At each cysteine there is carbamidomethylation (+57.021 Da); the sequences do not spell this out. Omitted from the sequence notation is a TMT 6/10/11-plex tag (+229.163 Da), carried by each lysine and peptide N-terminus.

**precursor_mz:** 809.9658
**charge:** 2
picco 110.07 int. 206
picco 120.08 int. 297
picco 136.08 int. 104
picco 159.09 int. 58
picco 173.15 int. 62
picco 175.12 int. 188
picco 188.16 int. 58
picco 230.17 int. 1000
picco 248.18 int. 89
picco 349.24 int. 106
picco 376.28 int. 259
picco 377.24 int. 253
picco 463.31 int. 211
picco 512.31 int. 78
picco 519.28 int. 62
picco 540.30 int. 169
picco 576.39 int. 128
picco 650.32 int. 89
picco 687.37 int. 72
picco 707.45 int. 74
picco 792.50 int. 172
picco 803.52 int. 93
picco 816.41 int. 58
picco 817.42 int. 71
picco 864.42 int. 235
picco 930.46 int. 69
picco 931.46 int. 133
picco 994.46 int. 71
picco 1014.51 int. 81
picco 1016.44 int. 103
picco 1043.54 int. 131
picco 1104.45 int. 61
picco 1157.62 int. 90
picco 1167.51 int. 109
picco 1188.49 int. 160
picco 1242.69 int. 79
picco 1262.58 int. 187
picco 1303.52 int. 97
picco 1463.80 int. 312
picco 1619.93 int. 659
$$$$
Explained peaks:
120.08	immonium F
136.08	immonium Y
230.17	intact tag
349.24	a1
376.28	y1
377.24	b1
463.31	y2
512.31	a2
540.30	b2
576.39	y3
687.37	b3
803.52	y5
816.41	b4
930.46	b5
1043.54	b6
1242.69	y8
Hits: {"FYFENLLSK": 0.99}
Molecular formula: C73[13C]8H121N13[15N]2O19; Backbone bonds with an ion: 8 of 8; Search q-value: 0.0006; Protein match: Calcium/calmodulin-dependent protein kinase type II subunit gamma (CAMK2G, Q13555); Species: Homo sapiens; Order not fixed by the main ion series: none

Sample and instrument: The sample was sourced from Homo sapiens. Conditions of this sample: material: esophageal biopsy; multiplexed: Barrett's esophagus, paired adjacent normal and non-Barrett's control biopsies. Proteolysis: trypsin. These spectra were measured on Q Exactive HF-X. Note that fragments of known charge are reported as if singly charged.